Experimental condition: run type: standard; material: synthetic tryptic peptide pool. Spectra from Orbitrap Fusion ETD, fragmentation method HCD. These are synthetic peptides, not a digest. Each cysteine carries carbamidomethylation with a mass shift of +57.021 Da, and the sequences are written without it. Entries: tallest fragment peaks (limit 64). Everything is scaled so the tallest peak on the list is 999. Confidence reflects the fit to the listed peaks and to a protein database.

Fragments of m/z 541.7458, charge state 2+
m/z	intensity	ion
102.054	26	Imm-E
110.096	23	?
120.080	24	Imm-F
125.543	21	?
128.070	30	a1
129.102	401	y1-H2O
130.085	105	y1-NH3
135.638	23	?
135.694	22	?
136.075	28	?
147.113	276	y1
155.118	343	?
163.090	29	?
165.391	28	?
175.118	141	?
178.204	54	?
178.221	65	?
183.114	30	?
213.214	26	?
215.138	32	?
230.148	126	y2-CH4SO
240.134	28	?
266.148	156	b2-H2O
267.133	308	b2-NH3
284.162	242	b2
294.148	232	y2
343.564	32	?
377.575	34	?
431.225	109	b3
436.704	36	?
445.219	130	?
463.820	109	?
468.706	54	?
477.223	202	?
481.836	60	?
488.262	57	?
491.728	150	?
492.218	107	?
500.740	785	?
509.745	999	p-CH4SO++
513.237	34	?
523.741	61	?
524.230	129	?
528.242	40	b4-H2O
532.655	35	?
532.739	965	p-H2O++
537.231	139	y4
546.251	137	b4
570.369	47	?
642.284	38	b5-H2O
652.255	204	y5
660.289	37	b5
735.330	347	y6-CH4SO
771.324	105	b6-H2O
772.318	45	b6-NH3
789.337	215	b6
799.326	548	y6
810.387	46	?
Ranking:
1. [+26.0157]-EKFDNEM[+15.9949]K	0.90
PTMs: an acetaldehyde adduct on the N-terminus and oxidation on M7
Theoretical neutral mass: 1081.4750 Da
Cleavages seen: 6 of 7